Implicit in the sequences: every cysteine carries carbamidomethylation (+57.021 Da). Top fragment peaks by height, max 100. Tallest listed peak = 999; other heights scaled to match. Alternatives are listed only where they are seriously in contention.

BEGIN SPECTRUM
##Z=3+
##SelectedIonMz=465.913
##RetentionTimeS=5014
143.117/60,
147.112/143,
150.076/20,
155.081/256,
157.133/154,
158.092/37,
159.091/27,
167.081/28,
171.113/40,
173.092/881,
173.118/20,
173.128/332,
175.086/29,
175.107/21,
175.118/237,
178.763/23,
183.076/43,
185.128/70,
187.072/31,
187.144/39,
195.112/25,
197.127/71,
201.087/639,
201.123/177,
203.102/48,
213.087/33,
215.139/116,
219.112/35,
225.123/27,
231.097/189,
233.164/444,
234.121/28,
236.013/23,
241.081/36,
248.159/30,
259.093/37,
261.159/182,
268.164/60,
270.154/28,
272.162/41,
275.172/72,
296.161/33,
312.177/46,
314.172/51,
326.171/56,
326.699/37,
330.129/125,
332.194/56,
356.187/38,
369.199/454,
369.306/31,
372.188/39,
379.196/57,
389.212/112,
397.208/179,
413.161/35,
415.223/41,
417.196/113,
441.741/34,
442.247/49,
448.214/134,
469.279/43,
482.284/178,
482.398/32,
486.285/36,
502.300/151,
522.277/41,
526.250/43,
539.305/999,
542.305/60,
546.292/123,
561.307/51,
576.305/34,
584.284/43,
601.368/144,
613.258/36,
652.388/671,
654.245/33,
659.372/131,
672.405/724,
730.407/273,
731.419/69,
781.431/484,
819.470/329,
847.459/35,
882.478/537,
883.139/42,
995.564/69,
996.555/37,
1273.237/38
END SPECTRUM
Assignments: y5 at 539.305, a2 at 173.092, y6 at 652.388, b2 at 201.087, y8 at 882.478, y7 at 781.431, y3 at 369.199, y1 at 175.118, internal TE at 231.097, y4 at 482.284, internal AL-28 at 157.133, b3 at 330.129, internal LT at 215.139, internal LT-18 at 197.127, internal AL at 185.128, y9 at 995.564, internal LG-28 at 143.117, internal EAL at 314.172, internal TE-28 at 203.102, y2 at 312.177, b2-18 at 183.076, y5-17 at 522.277, internal LG at 171.113, internal LT-28 at 187.144, y6^2+ at 326.699, internal EE at 259.093, y1-17 at 158.092, internal EE-18 at 241.081, y8^2+ at 441.741, internal EAL-18 at 296.161, internal TE-18 at 213.087, y5^2+ at 270.154
Match: AEEALTELGLGHR
Confidence in the match: very strong
Modifications: none
Chemical formula: C59H98N18O21
Theoretical neutral mass: 1394.7154 Da
Source protein: ABC-type transporter, ATP-binding protein (Bd0341, Q6MQW2)
Protein positions: 121-133
Measured neutral mass: 1394.717 Da

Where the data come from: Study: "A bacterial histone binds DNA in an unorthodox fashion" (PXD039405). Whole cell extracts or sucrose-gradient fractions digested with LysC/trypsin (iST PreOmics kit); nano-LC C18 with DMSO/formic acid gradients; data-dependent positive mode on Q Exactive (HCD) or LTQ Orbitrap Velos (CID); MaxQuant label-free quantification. The sample: organism: Bdellovibrio bacteriovorus; material: cells; extract: whole cell extract; method: Q Exactive, HCD, 120 min gradient. Proteins were cut into peptides with trypsin. Ions fragmented via HCD.